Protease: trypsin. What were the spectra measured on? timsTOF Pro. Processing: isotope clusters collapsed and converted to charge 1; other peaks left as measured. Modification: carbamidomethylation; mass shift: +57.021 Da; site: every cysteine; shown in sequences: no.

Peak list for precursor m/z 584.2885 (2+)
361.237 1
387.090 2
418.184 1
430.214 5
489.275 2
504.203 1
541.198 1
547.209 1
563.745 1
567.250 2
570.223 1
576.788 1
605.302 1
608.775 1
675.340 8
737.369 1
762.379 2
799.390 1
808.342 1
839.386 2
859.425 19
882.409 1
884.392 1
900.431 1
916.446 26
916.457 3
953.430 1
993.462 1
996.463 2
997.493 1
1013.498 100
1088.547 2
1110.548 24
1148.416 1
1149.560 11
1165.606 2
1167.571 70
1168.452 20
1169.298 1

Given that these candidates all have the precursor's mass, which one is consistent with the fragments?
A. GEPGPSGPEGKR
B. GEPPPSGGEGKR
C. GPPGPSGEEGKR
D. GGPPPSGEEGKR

GPPGPSGEEGKR (C). Matched b and y fragment ions: 4 for A, 4 for B, 10 for C and 8 for D.

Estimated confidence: secure, 99%
Assignments: 430.214 is y8++; 489.275 is y4; 675.340 is y6; 762.379 is y7; 808.342 is b9; 859.425 is y8; 916.446 is y9; 993.462 is b11; 996.463 is y10-NH3; 1013.498 is y10; 1110.548 is y11; 1167.571 is p